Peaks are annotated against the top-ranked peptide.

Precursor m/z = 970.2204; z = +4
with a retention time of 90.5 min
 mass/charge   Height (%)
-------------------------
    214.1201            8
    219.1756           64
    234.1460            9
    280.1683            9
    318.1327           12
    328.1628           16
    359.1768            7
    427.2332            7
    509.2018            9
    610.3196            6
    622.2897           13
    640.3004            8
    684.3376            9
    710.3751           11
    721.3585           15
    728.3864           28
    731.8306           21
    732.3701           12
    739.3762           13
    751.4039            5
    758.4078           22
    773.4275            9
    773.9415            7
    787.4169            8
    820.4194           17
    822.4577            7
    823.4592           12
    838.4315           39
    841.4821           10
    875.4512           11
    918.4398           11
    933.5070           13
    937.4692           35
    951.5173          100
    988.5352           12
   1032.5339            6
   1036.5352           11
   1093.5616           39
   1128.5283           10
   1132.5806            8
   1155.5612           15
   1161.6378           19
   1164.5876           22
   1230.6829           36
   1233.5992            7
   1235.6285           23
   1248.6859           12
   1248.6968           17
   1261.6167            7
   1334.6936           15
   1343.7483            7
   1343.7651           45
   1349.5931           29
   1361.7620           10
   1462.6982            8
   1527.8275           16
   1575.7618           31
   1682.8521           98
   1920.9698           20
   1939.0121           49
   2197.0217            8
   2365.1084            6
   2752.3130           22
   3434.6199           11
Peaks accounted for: 758.4078 -> y8; 918.4398 -> y9 +C[+57.0215]; 1132.5806 -> y11 +TL; 1261.6167 -> y12 +E; 2752.3130 -> y25; 214.1201 -> b2 +[+57.0215]-VG; 328.1628 -> b3 +N; 427.2332 -> b4 +V; 684.3376 -> b6 +QE; 3434.6199 -> y31-NH3
Proposed sequence: [+57.0215]-VGNVQELSELSEQVLETLHDAMHETLC[+57.0215]PGVTDAAK (30%)
Neutral mass: 3876.852 Da

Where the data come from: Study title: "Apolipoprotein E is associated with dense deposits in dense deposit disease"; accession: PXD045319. The sample originates from Homo sapiens. The sample: material: laser-microdissected glomeruli (FFPE kidney biopsy); clinical group: dense deposit disease. Protein digestion was performed with trypsin.